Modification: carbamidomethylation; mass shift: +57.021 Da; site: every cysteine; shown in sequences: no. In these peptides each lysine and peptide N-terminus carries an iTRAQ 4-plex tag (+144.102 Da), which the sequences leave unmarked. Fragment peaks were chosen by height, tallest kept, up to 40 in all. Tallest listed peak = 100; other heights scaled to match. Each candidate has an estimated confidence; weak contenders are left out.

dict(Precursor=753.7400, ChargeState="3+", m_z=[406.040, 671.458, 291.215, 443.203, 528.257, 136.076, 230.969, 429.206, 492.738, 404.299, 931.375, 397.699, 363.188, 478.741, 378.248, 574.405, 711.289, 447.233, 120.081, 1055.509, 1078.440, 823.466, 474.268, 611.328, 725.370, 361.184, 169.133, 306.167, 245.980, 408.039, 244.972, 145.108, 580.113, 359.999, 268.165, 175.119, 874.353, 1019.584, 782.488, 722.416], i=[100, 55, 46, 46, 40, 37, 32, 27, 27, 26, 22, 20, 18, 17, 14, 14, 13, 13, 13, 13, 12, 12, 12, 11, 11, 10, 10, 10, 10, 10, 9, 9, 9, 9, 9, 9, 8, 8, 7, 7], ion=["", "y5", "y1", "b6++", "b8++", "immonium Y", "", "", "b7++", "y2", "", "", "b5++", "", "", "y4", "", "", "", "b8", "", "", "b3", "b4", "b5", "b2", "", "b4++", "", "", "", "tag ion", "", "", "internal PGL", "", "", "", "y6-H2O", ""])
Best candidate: TDLHNCVAYIQEPGLLK
Chance of being right: 0.99
Modifications: only the fixed ones
Elemental formula: C95[13C]6H163N25[15N]2O29S
Calculated monoisotopic mass: 2258.1973 Da
Mass error: +0.4 ppm
Explained intensity: 51%
Bonds covered: 11 of 16
From protein: Cilia- and flagella-associated protein 57 (Cfap57, Q9D180)
Neutral mass: 2258.198 Da
Order not shown by the fragments: T1-D2, Y9-E12, G14-L15

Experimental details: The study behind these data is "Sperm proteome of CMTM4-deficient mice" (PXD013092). Material from Mus musculus was analysed. Experimental condition: material: sperm; itraq mix: Cmtm4 knockout and wild type. Cleavage enzyme: trypsin. The mass spectrometer used for acquisition was Q Exactive.